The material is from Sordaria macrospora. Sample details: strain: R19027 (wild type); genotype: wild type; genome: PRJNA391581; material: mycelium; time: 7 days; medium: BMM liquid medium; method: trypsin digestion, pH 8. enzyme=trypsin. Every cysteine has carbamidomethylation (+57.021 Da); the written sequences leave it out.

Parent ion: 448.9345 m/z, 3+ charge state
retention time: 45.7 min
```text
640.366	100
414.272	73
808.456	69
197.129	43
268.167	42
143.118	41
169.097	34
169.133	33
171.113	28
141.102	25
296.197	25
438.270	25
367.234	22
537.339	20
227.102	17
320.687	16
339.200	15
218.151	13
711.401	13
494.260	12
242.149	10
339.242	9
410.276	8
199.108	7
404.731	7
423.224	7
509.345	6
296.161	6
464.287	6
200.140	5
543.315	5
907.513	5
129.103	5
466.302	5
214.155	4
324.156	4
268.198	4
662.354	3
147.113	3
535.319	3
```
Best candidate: AVAPVVPAPEPVAK, probability 99%
Formula: C63H105N15O17
Calculated monoisotopic mass: 1343.7813 Da
Protein's organism: Sordaria macrospora
Observed mass: 1343.782 Da
Annotation: y1-H2O 129.103 | internal AP-CO 141.102 | a2 143.118 | y1 147.113 | internal AP 169.097 | internal PV-CO 169.133 | b2 171.113 | internal PV 197.129 | internal PE-CO 199.108 | y2-H2O 200.140 | a3 214.155 | y2 218.151 | internal PE 227.102 | b3 242.149 | internal VAP 268.167 | internal PVV 296.197 | y6 2+ 320.687 | internal PEP 324.156 | b4 339.200 | internal VAPV 367.234 | y8 2+ 404.731 | a5 410.276 | y4 414.272 | internal PEPV 423.224 | b5 438.270 | internal PVVPA 464.287 | internal PEPVA 494.260 | a6 509.345 | b6 537.339 | y5 543.315 | y6 640.366 | y7 711.401 | y8 808.456 | y9 907.513